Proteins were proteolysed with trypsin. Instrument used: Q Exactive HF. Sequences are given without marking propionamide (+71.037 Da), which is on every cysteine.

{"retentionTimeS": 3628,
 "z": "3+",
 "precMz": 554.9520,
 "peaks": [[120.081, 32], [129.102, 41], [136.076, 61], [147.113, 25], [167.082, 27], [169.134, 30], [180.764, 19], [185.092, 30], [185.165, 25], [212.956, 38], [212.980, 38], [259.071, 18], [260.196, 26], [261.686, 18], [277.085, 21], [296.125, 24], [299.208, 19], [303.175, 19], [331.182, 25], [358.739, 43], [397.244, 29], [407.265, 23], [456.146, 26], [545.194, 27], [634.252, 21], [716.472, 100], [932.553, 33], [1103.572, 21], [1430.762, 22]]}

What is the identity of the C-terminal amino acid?
The residue is lysine (K).

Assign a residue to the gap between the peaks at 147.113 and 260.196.
The residue mass of leucine or isoleucine (L/I) is 113.084, which matches the gap of 113.083.

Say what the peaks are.
- 147.113: y1
- 260.196: y2
- 407.265: y3
- 716.472: y6
- 358.739: y6++
- 932.553: y8
- 277.085: b2
- 634.252: b6
- 129.102: y1-H2O
- 259.071: b2-H2O
- 167.082: int PS-H2O
- 185.092: int PS
- 120.081: imm(F)

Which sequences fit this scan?
1) EM[Oxidation]QSAAPSEPVLFLK (confidence 99%)

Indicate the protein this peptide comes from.
Oxaloacetate tautomerase FAHD1, mitochondrial (FAHD1, Q2HJ98), residues 30 to 44.

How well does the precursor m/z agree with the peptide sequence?
m/z (calc) = 554.9518; error = +0.4 ppm.